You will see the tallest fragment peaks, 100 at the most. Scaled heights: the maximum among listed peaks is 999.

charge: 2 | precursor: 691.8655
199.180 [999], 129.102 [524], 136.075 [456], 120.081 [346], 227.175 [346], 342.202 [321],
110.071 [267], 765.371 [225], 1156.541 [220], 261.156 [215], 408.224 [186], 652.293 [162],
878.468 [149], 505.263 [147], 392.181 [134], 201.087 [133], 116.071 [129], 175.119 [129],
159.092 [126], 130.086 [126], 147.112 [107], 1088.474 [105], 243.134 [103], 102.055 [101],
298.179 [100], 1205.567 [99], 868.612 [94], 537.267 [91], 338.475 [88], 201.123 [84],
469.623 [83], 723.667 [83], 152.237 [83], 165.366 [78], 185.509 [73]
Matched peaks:
y(1): 147.11
y(2): 261.16
y(3): 408.22
y(4): 537.27
y(5): 652.29
y(6): 765.37
y(7): 878.47
y(9): 1156.54
b(2): 227.18
b(3): 342.20
b(4): 505.26
y(1)-H2O: 129.10
y(1)-NH3: 130.09
a(2): 199.18
internal IDY: 392.18
immonium E: 102.06
immonium F: 120.08
immonium Y: 136.08
Sequences that fit:
1. IIDYILDEFNK - 0.99
Modified residues: none
Elemental formula: C65H99N13O20
Calculated mass: 1381.7129 Da
Precursor mass error: +2.5 ppm
Bond coverage: 9 of 10
Precursor neutral mass: 1381.716 Da
Order taken from the database: none

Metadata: The proteins underwent trypsin digestion. Run on Q Exactive.